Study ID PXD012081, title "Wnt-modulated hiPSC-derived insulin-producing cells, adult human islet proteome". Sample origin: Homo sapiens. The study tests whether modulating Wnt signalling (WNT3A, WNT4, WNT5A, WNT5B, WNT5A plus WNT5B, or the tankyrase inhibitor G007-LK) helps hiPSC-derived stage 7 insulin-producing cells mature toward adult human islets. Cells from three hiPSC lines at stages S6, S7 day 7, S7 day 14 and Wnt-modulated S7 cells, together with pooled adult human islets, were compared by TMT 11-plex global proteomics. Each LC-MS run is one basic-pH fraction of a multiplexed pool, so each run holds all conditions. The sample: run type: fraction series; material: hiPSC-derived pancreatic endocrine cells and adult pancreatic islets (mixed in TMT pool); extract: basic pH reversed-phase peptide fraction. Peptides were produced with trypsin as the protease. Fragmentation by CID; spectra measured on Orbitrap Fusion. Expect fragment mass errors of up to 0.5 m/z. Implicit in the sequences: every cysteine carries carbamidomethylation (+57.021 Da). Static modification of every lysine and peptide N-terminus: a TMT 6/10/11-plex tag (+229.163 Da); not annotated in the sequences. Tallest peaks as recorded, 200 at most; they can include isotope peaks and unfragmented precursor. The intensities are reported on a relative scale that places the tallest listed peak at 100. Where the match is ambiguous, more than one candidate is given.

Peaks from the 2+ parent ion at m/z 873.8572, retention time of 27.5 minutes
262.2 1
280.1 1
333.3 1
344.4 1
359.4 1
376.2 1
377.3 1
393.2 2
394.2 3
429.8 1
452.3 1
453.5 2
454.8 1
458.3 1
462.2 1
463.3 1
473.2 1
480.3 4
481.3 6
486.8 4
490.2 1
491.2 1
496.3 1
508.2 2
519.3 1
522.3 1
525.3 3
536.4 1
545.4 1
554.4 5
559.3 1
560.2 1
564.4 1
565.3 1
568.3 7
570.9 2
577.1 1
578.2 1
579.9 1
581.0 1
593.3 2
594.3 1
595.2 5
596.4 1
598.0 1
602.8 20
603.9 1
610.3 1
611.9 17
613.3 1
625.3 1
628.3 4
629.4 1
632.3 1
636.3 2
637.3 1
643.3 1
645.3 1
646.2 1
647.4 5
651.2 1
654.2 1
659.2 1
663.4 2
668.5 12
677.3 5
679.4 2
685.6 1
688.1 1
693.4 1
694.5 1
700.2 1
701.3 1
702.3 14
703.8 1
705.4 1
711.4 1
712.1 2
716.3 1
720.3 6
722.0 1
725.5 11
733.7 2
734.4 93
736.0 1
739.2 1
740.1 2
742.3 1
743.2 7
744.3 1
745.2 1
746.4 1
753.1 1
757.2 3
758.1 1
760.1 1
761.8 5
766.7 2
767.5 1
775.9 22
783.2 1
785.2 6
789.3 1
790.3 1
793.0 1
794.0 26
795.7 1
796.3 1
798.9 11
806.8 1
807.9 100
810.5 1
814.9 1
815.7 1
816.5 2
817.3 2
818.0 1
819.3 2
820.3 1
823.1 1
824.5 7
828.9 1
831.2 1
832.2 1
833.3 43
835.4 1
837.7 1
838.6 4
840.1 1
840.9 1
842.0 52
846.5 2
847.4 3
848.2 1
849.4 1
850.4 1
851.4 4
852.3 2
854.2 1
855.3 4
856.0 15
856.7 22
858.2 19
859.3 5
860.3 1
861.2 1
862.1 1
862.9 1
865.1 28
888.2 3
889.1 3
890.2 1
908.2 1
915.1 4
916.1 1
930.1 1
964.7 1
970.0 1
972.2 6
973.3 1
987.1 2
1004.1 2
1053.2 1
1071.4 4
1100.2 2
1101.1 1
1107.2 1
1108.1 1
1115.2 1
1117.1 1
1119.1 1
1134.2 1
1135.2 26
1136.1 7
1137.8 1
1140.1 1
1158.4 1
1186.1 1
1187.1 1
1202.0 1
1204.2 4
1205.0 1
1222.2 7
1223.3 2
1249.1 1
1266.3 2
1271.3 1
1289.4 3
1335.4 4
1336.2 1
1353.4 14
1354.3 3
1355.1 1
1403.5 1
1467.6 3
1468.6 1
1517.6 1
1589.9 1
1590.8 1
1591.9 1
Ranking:
1) GGHM(ox)DDGGYSMNFN (prob. 99%)
Modified residues: oxidation on M4; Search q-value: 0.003; Observed mass: 1745.700 Da; Termini: one end was not made by the enzyme; Order taken from the database: G1-G2
Fragment matches: b13^2 (807.9), b12^2 (734.4), b9 (1135.2), b10-H2O^2 (602.8), b6 (858.2), y5 (611.9), b11 (1353.4), y12^2 (702.3), b9 iso1 (1136.1), b5 (743.2), b10 (1222.2), b8 (972.2), b3 (481.3), b6 iso1 (859.3), b10-H2O (1204.2), b4 (628.3), b11-H2O (1335.4), b7 (915.1), b12 (1467.6), y8 (889.1), b11 iso1 (1354.3), y4 (525.3), y6-H2O (757.2), y3 (394.2), b10 iso1 (1223.3), y6-H2O iso1 (758.1), b7 iso1 (916.1), b8 iso1 (973.3), y8 iso1 (890.2), b11-H2O iso1 (1336.2), b5 iso1 (744.3), b12 iso1 (1468.6), b4 iso1 (629.4)